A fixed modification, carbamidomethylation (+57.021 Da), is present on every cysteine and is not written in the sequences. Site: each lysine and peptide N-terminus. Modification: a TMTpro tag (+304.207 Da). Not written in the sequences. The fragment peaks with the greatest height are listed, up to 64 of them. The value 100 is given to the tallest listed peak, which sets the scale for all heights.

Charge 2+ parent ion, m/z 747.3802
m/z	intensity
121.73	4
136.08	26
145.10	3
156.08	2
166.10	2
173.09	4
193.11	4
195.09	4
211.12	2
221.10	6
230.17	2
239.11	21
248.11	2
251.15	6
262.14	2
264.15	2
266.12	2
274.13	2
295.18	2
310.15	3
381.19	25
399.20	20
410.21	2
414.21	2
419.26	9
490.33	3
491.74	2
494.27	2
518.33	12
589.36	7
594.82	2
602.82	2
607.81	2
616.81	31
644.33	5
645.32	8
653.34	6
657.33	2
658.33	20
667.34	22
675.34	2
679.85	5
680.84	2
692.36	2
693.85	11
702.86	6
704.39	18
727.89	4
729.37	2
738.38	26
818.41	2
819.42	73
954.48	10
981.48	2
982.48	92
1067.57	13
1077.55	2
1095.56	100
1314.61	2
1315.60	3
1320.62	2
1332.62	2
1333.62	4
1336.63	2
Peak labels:
y3+ 262.14
y4+ 399.20
y6+ 675.34
b1+ 419.26
b2+ 518.33
b3+ 589.36
b4+ 704.39
b5+ 819.42
b6+ 982.48
b7+ 1095.56
b8++ 616.81
b9++ 667.34
b10++ 702.86
y4-H2O+ 381.19
y5-H2O+ 494.27
y6-H2O+ 657.33
b7-H2O+ 1077.55
b8-H2O++ 607.81
b9-H2O++ 658.33
b10-H2O++ 693.85
a2+ 490.33
a6+ 954.48
a7+ 1067.57
p-H2O++ 738.38
internal-TA-CO 145.10
internal-TA 173.09
internal-HT-CO 211.12
internal-HT-H2O 221.10
internal-HT 239.11
internal-IH 251.15
internal-HTA 310.15
internal-YIH 414.21
imm Y 136.08
Proposed sequence: NVADDYIHTAA
How sure: high
PTMs: only the fixed ones | Molecular formula: C59[13C]7H101N15[15N]2O22 | Theoretical neutral mass: 1492.7483 Da | Precursor mass error: -1.6 ppm | Intensity explained: 87% | Bond coverage: 10 of 10 | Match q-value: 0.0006 | Peptide ends: one end was not made by the enzyme

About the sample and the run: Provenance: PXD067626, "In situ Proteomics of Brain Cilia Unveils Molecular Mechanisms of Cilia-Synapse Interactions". The specimen is from Mus musculus. The sample: extract: streptavidin-enriched biotinylated proteins; fraction: fraction 2. Peptides were produced with trypsin as the protease. MS/MS fragmentation: HCD.